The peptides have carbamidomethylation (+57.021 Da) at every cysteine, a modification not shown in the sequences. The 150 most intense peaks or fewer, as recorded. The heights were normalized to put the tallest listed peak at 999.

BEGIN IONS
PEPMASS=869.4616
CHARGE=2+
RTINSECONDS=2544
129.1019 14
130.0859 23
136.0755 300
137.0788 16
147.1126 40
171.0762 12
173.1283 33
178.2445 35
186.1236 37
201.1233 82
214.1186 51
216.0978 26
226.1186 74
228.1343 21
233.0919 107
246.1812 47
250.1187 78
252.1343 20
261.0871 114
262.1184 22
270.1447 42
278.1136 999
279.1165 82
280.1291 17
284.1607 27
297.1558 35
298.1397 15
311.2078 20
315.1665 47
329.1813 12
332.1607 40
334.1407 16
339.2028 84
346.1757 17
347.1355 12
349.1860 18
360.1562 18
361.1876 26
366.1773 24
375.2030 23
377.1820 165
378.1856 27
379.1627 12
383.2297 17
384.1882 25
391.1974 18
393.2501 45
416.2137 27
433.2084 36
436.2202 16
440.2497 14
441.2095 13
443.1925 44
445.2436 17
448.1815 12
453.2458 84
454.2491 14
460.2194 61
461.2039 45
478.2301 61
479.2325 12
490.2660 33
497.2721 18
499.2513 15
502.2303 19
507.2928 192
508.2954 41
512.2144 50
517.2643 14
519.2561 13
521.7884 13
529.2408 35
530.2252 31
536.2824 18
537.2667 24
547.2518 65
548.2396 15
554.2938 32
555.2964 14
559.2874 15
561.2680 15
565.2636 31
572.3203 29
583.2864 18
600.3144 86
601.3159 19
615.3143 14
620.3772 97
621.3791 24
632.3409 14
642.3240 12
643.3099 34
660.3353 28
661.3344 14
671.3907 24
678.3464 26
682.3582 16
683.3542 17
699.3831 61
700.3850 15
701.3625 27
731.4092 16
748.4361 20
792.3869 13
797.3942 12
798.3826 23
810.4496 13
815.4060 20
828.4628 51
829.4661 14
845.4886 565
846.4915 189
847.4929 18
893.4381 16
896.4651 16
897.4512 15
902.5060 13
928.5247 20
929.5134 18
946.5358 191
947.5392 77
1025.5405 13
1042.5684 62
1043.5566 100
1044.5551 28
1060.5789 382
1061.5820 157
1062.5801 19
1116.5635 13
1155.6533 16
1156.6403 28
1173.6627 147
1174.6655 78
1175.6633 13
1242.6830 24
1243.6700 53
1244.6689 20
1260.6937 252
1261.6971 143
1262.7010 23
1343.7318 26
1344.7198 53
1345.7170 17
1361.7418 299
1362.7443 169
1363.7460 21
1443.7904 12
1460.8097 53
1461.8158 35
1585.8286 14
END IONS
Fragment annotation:
y1: 147.1126
y2: 246.1812
y3: 393.2501
y4: 507.2928
y5: 620.3772
y6: 748.4361
y7: 845.4886
y8: 946.5358
y9: 1060.5789
y10: 1173.6627
y11: 1260.6937
y12: 1361.7418
y13: 1460.8097
b2: 278.1136
b3: 377.1820
b4: 478.2301
b5: 565.2636
b6: 678.3464
b7: 792.3869
b8: 893.4381
y1-H2O: 129.1019
y1-NH3: 130.0859
y4-NH3: 490.2660
y6-NH3: 731.4092
y7-NH3: 828.4628
y8-H2O: 928.5247
y8-NH3: 929.5134
y9-H2O: 1042.5684
y9-NH3: 1043.5566
y9-H2O++: 521.7884
y10-H2O: 1155.6533
y10-NH3: 1156.6403
y11-H2O: 1242.6830
y11-NH3: 1243.6700
y12-H2O: 1343.7318
y12-NH3: 1344.7198
y13-NH3: 1443.7904
b2-NH3: 261.0871
b3-NH3: 360.1562
b4-H2O: 460.2194
b4-NH3: 461.2039
b5-H2O: 547.2518
b5-NH3: 548.2396
b6-H2O: 660.3353
a2: 250.1187
a3: 349.1860
a5: 537.2667
internal-VT-CO: 173.1283
internal-NV-CO: 186.1236
internal-VT: 201.1233
internal-NV: 214.1186
internal-NT: 216.0978
internal-PQ: 226.1186
internal-IN: 228.1343
internal-NF: 262.1184
internal-NVT-H2O: 297.1558
internal-NVT: 315.1665
internal-INT: 329.1813
internal-PQI: 339.2028
internal-NFV: 361.1876
internal-INF: 375.2030
internal-TSIN: 416.2137
internal-TPQI: 440.2497
internal-NTPQ: 441.2095
internal-PQIN: 453.2458
internal-PQINF: 600.3144
internal-PQINFV: 699.3831
Imm-Y: 136.0755
Imm-Y 13C: 137.0788
b2 13C: 279.1165
b3 13C: 378.1856
internal-PQIN 13C: 454.2491
b4 13C: 479.2325
y4 13C: 508.2954
internal-PQINF 13C: 601.3159
y5 13C: 621.3791
b6-H2O 13C: 661.3344
internal-PQINFV 13C: 700.3850
y7-NH3 13C: 829.4661
y7 13C: 846.4915
y7 13C2: 847.4929
y8 13C: 947.5392
y9-NH3 13C: 1044.5551
y9 13C: 1061.5820
y9 13C2: 1062.5801
y10 13C: 1174.6655
y10 13C2: 1175.6633
y11-NH3 13C: 1244.6689
y11 13C: 1261.6971
y11 13C2: 1262.7010
y12-NH3 13C: 1345.7170
y12 13C: 1362.7443
y12 13C2: 1363.7460
y13 13C: 1461.8158
Sequence: YNVTSINTPQINFVK
Est. probability: 99%
Other candidates: none
PTMs: none
Elemental formula: C79H124N20O24
Calculated mass: 1736.9097 Da
Precursor mass error: -0.6 ppm

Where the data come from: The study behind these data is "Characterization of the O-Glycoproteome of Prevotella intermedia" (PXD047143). Biological source: Prevotella intermedia ATCC 25611 = DSM 20706. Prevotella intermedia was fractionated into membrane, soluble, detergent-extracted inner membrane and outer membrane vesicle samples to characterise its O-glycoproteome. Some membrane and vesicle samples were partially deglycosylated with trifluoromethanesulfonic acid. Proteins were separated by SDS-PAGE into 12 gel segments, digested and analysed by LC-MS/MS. The sample: strain: ATCC 25611. Proteolysis was carried out with trypsin. Spectra from Orbitrap Fusion Lumos.